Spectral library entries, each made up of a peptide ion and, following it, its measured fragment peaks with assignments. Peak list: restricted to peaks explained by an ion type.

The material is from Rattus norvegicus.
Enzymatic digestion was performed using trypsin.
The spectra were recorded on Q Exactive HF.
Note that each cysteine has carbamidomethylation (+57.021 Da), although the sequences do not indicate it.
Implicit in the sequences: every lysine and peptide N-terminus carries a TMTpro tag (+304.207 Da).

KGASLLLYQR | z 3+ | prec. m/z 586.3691
136.076 [17.2] (Y immonium)
175.119 [19.1] (y1)
305.214 [7.6] (whole tag)
579.326 [5.8] (y4)
692.406 [6.4] (y5)
892.524 [7.6] (y7)
952.606 [8.8] (b4)
1020.582 [21.9] (y9)
1037.695 [5.2] (a5)
1065.690 [21.6] (b5)
1178.775 [34.3] (b6)
1291.859 [16.4] (b7)
1757.092 [100.0] (p)
ID confidence: 99%